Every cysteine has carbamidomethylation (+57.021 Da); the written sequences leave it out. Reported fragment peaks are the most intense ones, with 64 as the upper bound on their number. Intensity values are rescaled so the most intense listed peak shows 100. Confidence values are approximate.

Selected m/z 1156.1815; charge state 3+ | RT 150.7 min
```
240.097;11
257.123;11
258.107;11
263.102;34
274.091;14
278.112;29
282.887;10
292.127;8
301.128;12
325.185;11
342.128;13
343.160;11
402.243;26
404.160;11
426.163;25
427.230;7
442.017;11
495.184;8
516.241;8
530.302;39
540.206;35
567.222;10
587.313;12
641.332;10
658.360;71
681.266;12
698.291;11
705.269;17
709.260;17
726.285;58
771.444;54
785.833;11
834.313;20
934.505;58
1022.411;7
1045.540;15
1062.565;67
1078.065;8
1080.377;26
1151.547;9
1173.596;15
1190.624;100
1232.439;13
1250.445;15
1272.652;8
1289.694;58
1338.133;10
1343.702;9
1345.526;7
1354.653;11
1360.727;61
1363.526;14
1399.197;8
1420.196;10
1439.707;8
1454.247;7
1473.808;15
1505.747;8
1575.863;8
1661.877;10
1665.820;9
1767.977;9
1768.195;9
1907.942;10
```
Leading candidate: DFYNWPDESFEEMDSTLAVQQYIQQNIR (fairly high)
Modifications: none
Formula: C154H220N38O52S
Calculated monoisotopic mass: 3465.5460 Da
Mass error: -6.7 ppm
Intensity explained: 71%
Protein: MOB-like protein phocein (MOB4, A0A671YE95)
Location: 21-48
Protein's organism: Sparus aurata
Neutral mass: 3465.523 Da
Residues the ladder does not order: D1-F2, P6-E12, M13-D14, S15-T16, N26-R28
Ion assignments:
mz,ion
402.24,y3
530.30,y4
658.36,y5
771.44,y6
934.51,y7
1062.57,y8
1190.62,y9
1289.69,y10
1360.73,y11
1473.81,y12
1661.88,y14
1907.94,y16
263.10,b2
426.16,b3
540.21,b4
726.29,b5
641.33,y5-NH3
1045.54,y8-NH3
1173.60,y9-NH3
1272.65,y10-NH3
1343.70,y11-NH3
709.26,b5-NH3
698.29,a5
257.12,internal-QQ
278.11,internal-YN
292.13,internal-QY
301.13,internal-NW
342.13,internal-PDE
427.23,internal-AVQQ
705.27,internal-PDESFE

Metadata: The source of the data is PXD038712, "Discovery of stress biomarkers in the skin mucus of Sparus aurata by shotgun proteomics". The sample originates from Sparus aurata. Recorded for this sample: material: skin mucus; treatment: hypoxia. The protease here was trypsin. The data come from Q Exactive.